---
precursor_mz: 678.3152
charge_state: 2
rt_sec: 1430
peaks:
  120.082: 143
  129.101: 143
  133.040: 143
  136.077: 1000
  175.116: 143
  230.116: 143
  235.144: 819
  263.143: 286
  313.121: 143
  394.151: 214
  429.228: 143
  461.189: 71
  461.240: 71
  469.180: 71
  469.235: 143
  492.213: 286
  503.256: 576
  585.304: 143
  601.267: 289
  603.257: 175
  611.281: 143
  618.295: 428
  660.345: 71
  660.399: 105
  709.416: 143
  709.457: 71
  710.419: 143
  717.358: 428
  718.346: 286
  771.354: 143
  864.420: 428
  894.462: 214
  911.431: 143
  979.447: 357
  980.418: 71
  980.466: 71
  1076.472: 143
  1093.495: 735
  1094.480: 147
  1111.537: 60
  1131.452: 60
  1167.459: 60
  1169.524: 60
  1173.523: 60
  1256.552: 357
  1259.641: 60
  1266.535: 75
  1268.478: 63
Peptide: VYNDFVDAQER
Assignment confidence: almost certain
Mods: none
Chemical formula: C59H86N16O21
Calculated monoisotopic mass: 1354.6153 Da
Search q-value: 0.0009
Organism: Cicer arietinum
Neutral mass: 1354.616 Da
Residues whose order the peaks leave open: A8-E10
Peaks accounted for: y1 (175.116) | y4 (503.256) | y5 (618.295) | y6 (717.358) | y7 (864.420) | y8 (979.447) | y9 (1093.495) | y10 (1256.552) | b2 (263.143) | b4 (492.213) | y5-NH3 (601.267) | y9-NH3 (1076.472) | a2 (235.144) | immonium F (120.082) | immonium Y (136.077)

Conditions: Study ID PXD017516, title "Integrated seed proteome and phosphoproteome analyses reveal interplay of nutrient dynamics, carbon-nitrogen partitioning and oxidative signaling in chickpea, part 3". Sample species: Cicer arietinum. Phosphoproteome study of chickpea seeds across three sequential developmental phases (nutrient synthesis, accumulation and utilization), spanning the photoheterotrophic developing seed to mature and germinating seeds. TiO2-enriched phosphopeptides from each phase were analysed in triplicate. The sample: material: seed; extract: TiO2 phosphopeptide enrichment. Protein cleavage by trypsin. Instrument used: TripleTOF 6600.